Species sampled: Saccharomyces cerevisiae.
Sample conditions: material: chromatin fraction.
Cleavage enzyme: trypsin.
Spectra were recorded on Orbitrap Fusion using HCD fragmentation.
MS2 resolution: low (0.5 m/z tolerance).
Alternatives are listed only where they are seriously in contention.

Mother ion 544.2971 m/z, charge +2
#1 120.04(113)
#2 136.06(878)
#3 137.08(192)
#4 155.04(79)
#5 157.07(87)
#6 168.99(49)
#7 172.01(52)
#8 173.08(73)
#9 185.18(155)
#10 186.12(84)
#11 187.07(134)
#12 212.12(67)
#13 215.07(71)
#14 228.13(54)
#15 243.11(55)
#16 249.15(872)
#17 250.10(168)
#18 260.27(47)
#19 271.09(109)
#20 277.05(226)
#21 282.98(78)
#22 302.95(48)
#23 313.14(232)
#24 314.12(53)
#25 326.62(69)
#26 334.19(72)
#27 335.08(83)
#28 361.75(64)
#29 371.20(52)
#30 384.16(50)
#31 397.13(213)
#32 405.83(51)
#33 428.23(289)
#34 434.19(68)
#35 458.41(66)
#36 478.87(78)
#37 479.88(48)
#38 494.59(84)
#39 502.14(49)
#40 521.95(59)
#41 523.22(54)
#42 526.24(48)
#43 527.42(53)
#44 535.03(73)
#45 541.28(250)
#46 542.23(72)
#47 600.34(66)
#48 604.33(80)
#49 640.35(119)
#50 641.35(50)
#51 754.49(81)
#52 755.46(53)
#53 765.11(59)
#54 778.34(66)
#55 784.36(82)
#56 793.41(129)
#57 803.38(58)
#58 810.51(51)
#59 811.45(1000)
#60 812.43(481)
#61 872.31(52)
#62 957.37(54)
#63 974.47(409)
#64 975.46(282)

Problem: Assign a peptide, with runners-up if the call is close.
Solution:
1. IYGNVIDTGK[Label:13C(6)15N(2)] (very strong)

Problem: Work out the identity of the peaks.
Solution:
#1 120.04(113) ?
#2 136.06(878) immonium Y
#3 137.08(192) ?
#4 155.04(79) y1
#5 157.07(87) ?
#6 168.99(49) ?
#7 172.01(52) ?
#8 173.08(73) ?
#9 185.18(155) ?
#10 186.12(84) ?
#11 187.07(134) ?
#12 212.12(67) y2
#13 215.07(71) ?
#14 228.13(54) ?
#15 243.11(55) ?
#16 249.15(872) a2
#17 250.10(168) ?
#18 260.27(47) ?
#19 271.09(109) y5^2
#20 277.05(226) b2
#21 282.98(78) ?
#22 302.95(48) ?
#23 313.14(232) y3
#24 314.12(53) ?
#25 326.62(69) ?
#26 334.19(72) b3
#27 335.08(83) ?
#28 361.75(64) ?
#29 371.20(52) ?
#30 384.16(50) ?
#31 397.13(213) ?
#32 405.83(51) ?
#33 428.23(289) y4
#34 434.19(68) ?
#35 458.41(66) ?
#36 478.87(78) ?
#37 479.88(48) ?
#38 494.59(84) ?
#39 502.14(49) ?
#40 521.95(59) ?
#41 523.22(54) y5-18
#42 526.24(48) ?
#43 527.42(53) ?
#44 535.03(73) ?
#45 541.28(250) y5
#46 542.23(72) y5+i
#47 600.34(66) ?
#48 604.33(80) ?
#49 640.35(119) y6
#50 641.35(50) y6+i
#51 754.49(81) y7
#52 755.46(53) ?
#53 765.11(59) ?
#54 778.34(66) ?
#55 784.36(82) ?
#56 793.41(129) y8-18
#57 803.38(58) ?
#58 810.51(51) ?
#59 811.45(1000) y8
#60 812.43(481) y8+i
#61 872.31(52) ?
#62 957.37(54) y9-17
#63 974.47(409) y9
#64 975.46(282) y9+i

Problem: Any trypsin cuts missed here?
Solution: None were missed.

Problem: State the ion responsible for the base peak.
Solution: m/z 811.45 is assigned as y8, that is, the last 8 residues (GNVIDTGK), charge 1+.

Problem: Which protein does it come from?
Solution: Aldehyde dehydrogenase 5, mitochondrial (ALD5, P40047), residues 160 to 169.